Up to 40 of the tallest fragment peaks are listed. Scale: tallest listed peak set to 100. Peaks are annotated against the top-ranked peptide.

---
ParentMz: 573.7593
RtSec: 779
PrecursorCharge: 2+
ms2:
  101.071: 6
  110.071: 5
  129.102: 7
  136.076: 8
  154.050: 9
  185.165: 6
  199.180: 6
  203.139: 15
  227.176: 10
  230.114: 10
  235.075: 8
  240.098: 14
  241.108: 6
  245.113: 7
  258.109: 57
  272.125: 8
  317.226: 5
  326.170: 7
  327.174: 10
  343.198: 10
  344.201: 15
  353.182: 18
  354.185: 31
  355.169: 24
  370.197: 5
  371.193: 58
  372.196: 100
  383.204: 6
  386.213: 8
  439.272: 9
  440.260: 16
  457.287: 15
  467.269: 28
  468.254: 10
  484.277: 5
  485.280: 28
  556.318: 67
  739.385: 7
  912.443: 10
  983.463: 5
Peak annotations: no assignments
Match: none found
Neutral mass: 1145.504 Da

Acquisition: Recorded for this sample: organism: Desulfofundulus kuznetsovii; strain: TPOSR; material: cells; genotype: wild type; treatment: electron donor: lactate (control); dose: 20 mM; time: mid-exponential phase; setting: 55 °C. The protease used was trypsin. MS/MS on Orbitrap Exploris 480, fragmentation by HCD.